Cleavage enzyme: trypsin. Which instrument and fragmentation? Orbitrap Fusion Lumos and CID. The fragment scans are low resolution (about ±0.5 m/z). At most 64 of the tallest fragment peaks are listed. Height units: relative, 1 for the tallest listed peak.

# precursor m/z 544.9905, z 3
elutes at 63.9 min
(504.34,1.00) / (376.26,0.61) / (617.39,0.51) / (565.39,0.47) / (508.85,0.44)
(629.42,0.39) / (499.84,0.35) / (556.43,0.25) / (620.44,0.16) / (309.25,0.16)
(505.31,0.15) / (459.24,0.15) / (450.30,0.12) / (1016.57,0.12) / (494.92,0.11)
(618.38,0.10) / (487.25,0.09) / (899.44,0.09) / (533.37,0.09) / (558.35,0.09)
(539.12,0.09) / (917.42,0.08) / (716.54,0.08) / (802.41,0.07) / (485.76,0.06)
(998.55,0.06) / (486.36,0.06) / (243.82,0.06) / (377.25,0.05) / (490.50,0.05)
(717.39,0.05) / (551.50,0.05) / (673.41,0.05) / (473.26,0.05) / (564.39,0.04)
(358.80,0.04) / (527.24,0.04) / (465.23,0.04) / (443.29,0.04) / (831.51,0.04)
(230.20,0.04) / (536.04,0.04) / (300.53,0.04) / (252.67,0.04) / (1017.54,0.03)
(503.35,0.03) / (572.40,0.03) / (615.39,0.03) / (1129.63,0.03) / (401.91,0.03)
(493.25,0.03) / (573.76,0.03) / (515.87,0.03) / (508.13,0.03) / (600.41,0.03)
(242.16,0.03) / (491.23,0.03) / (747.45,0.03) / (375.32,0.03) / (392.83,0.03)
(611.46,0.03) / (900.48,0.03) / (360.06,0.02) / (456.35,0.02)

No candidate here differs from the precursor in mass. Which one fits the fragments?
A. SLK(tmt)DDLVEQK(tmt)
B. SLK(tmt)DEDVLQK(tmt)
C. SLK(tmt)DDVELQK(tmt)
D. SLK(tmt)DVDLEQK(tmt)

Answer: B
In terms of matched b and y ions, the counts are 9 for A, 19 for B, 13 for C and 9 for D.

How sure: very strong, 99%
Explained peaks:
  504.34 y2
  376.26 y1
  617.39 y3
  565.39 b8++
  508.85 b7++
  629.42 b9++
  499.84 b7-H2O++
  556.43 b8-H2O++
  620.44 b9-H2O++
  309.25 y3++
  505.31 y2 isotope
  459.24 b6++
  450.30 b6-H2O++
  1016.57 b7
  618.38 y3 isotope
  487.25 y2-NH3
  899.44 b6-H2O
  558.35 b3
  539.12 prec-H2O+++
  917.42 b6
  716.54 y4
  802.41 b5
  998.55 b7-H2O
  377.25 y1 isotope
  673.41 b4
  358.80 y4++
  831.51 y5
  252.67 y2++
  1017.54 b7 isotope
  1129.63 b8
  401.91 b5++
  600.41 y3-NH3
  900.48 b6-H2O isotope